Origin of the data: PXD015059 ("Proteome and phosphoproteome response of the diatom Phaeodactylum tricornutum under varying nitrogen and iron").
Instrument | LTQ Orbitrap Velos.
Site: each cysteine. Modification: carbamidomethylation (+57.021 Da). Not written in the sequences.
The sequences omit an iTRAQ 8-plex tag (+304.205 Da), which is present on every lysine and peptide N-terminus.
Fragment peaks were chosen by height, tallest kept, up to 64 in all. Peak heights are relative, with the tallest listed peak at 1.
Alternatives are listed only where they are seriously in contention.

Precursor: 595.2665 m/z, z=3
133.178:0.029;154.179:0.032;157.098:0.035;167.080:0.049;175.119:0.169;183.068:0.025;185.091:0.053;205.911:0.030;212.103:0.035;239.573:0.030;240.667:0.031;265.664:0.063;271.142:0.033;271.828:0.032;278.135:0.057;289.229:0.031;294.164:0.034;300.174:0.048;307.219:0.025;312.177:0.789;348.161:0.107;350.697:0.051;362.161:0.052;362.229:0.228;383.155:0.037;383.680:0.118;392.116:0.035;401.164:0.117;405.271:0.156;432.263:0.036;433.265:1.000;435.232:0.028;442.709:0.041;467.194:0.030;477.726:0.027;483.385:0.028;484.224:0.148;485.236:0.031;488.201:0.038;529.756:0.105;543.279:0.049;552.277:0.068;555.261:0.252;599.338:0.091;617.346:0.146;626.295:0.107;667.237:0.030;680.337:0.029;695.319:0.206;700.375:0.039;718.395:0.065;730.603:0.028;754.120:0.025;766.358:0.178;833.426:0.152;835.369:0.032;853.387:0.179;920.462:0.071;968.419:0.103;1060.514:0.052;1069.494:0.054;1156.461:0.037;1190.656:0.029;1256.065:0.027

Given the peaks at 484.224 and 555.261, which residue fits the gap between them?
The residue matching the gap of 71.037 is alanine (A), residue mass 71.037.

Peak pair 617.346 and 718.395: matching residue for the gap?
A gap of 101.049 fits threonine (T), residue mass 101.048.

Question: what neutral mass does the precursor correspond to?
(m/z − 1.00728) × 3 = 1782.778 Da.

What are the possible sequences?
GAPSTDSAS[Phospho]AAGDHR [near certain, 99%]

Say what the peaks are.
[(157.10, "PS-CO internal"), (167.08, "PS-H2O internal"), (175.12, "y1"), (185.09, "PS internal"), (278.14, "y5^2+"), (294.16, "y2-H2O"), (312.18, "y2"), (348.16, "y7-H3PO4^2+"), (362.23, "b1"), (383.68, "y8-H3PO4^2+"), (401.16, "PSTD internal"), (405.27, "a2"), (433.27, "b2"), (467.19, "y4-NH3"), (484.22, "y4"), (485.24, "y4 isotope"), (488.20, "PSTDS internal"), (555.26, "y5"), (599.34, "b4-H2O"), (617.35, "b4"), (626.30, "y6"), (695.32, "y7-H3PO4"), (700.38, "b5-H2O"), (718.40, "b5"), (766.36, "y8-H3PO4"), (833.43, "b6"), (853.39, "y9-H3PO4"), (920.46, "b7"), (968.42, "y10-H3PO4"), (1060.51, "b9-H3PO4")]

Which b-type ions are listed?
b1, b2, b4, b5, b6 and b7.

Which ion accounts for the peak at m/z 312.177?
It is y2 at m/z 312.177: the last 2 residues (HR), charge 1+.

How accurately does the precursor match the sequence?
The theoretical value, m/z 595.2686, yields a relative error of -3.6 ppm.